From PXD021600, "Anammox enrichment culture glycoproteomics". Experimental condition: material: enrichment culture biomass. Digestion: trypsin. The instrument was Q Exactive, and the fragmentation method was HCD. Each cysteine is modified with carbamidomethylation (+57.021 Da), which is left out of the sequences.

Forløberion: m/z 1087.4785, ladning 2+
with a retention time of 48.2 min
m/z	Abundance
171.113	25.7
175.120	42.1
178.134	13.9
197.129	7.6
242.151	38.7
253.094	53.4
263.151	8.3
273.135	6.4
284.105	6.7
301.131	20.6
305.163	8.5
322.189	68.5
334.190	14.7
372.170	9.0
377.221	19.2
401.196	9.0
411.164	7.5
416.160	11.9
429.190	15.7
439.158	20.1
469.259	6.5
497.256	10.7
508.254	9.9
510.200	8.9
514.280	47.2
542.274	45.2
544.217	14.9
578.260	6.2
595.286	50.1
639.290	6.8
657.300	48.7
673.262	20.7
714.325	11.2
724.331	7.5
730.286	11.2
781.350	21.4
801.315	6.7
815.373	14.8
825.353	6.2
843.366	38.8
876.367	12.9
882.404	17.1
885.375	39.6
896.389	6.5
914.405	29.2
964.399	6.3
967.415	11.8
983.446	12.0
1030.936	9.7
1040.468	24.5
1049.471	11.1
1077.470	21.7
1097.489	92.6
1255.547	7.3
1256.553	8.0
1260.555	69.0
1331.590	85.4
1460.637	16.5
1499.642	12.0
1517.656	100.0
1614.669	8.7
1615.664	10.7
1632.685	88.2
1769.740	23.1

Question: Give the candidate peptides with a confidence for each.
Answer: IGAYHDGEAYGGTTGESGEFR
Estimated confidence: almost certain, 99%

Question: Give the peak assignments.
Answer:
mz,ion
175.120,y1
322.189,y2
508.254,y4
595.286,y5
724.331,y6
781.350,y7
882.404,y8
983.446,y9
1040.468,y10
1097.489,y11
1260.555,y12
1331.590,y13
1460.637,y14
1517.656,y15
1632.685,y16
1769.740,y17
885.375,y17++
1030.936,y20++
171.113,b2
242.151,b3
542.274,b5
657.300,b6
714.325,b7
843.366,b8
914.405,b9
1077.470,b10
305.163,y2-NH3
578.260,y5-NH3
1499.642,y15-H2O
1614.669,y16-H2O
1615.664,y16-NH3
876.367,y17-H2O++
639.290,b6-H2O
825.353,b8-H2O
896.389,b9-H2O
514.280,a5
815.373,a8
1049.471,a10
253.094,internal HD
273.135,internal YH-CO
301.131,internal YH
372.170,internal AYH
416.160,internal YHD
429.190,internal GAYH
439.158,internal HDGE

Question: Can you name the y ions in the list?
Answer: y1, y2, y4, y5, y6, y7, y8, y9, y10, y11, y12, y13, y14, y15, y16, y17 and y20.